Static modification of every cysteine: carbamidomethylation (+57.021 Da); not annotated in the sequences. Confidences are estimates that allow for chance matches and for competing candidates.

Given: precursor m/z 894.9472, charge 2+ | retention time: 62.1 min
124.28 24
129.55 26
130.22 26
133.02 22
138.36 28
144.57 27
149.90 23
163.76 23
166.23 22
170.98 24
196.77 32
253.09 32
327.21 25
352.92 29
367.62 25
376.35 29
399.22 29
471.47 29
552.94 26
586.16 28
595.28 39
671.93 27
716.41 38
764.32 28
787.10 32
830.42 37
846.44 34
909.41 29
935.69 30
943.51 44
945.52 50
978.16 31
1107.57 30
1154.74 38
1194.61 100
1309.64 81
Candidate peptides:
- LASAHDSYVEISNNLR - 0.90
Mods: none
Elemental formula: C76H121N23O27
Monoisotopic mass: 1787.8802 Da
Intensity explained: 24%
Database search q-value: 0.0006
Observed mass: 1787.880 Da
Residues the ladder does not order: L1-H5, Y8-E10, I11-R16
Fragment assignments:
716.41 y6
1107.57 y9
1194.61 y10
1309.64 y11
595.28 b6

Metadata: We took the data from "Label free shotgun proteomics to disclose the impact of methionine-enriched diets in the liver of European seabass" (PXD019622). Source organism: Dicentrarchus labrax. Experimental condition: material: liver; time: 85 days of feeding. The peptides result from digestion with trypsin. Recorded on Q Exactive.